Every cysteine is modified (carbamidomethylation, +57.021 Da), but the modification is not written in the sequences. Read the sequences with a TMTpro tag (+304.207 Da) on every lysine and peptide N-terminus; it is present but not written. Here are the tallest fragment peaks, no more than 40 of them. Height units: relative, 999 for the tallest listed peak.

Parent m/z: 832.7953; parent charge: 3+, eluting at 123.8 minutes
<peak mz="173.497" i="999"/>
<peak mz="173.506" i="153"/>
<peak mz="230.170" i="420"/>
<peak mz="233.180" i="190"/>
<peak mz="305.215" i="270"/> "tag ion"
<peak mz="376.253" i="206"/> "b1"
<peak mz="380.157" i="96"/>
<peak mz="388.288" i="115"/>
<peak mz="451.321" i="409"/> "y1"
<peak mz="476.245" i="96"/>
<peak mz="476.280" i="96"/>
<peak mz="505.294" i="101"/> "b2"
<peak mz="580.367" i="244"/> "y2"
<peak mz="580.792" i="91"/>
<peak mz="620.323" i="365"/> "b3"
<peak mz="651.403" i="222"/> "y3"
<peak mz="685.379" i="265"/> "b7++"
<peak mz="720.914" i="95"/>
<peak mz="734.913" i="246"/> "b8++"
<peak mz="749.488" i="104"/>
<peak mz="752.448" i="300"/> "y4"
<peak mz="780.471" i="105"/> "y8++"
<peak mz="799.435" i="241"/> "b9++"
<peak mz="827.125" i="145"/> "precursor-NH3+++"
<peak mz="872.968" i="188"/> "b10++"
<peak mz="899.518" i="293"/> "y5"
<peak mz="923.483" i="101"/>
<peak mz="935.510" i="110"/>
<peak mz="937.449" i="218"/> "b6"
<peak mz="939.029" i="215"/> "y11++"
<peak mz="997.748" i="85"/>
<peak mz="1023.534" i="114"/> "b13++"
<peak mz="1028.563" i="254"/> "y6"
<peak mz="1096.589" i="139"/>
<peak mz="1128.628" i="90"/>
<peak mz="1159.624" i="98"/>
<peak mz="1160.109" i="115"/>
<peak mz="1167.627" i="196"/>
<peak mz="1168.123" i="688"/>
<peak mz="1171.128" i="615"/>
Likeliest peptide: AEDTSEKVEFTAEK
Probability correct: 0.99
Modified residues: only the fixed ones; Mass error: +2.6 ppm; Protein: Nuclear pore complex protein Nup50 (Nup50, Q9JIH2); Location: 243-256; Organism: Mus musculus

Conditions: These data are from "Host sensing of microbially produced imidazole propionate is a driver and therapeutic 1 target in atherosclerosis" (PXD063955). Species sampled: Mus musculus. Protease used: trypsin. Precursors were fragmented using HCD; instrument: Orbitrap Fusion.